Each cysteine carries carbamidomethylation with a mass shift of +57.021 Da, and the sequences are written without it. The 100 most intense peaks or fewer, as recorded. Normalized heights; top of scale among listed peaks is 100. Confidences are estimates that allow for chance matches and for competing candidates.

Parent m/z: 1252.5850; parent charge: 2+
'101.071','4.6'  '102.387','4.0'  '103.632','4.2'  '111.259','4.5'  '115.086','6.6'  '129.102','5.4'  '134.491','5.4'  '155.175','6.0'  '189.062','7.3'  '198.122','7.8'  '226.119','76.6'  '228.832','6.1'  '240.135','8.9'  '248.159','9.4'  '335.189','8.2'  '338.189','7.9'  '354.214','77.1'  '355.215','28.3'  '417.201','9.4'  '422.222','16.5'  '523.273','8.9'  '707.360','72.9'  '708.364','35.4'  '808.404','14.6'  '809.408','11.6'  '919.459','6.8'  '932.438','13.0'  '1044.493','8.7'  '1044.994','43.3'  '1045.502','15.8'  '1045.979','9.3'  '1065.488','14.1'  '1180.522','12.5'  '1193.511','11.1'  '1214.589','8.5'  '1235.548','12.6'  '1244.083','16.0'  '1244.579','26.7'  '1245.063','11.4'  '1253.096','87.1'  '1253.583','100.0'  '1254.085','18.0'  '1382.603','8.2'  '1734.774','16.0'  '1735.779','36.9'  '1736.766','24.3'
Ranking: {"VTSEPQKPNEDVDEQTPSTSSTK": 0.90}
Modifications: none; Mass error: -0.3 ppm; Intensity explained: 42%; Protein match: Uncharacterized protein CXorf51A (CXorf51A, A0A1B0GTR3); Residues: 4-26; Measured neutral mass: 2503.155 Da; Order not fixed by the main ion series: V1-E4, P5-K7, P8-V12, E14-Q15, P17-S18, T22-K23
Fragment assignments:
248.159  y2
335.189  y3
422.222  y4
523.273  y5
707.360  y7
808.404  y8
1065.488  y10
1180.522  y11
1734.774  y16
1044.493  y19²⁺
417.201  b4
129.102  y1-H2O
1244.083  p-NH3²⁺
354.214  internal PQK
101.071  immonium Q
355.215  internal PQK+i
708.364  y7+i
809.408  y8+i
1244.579  p-NH3²⁺+i

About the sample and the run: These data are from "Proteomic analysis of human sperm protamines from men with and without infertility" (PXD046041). The sample was prepared from Homo sapiens. Hypotonic sperm lysis, reduction/alkylation, HCl acid extraction and TCA precipitation of protamines; SDS-PAGE protamine 1/2 bands digested with trypsin, chymotrypsin or elastase; nanoLC C18 30 min gradient, Orbitrap Fusion Lumos data-dependent MS/MS. The sample: material: sperm; extract: acid-extracted protamines, gel bands of protamine 1 and 2. The proteins were cleaved with trypsin. What were the spectra measured on? Orbitrap Fusion Lumos.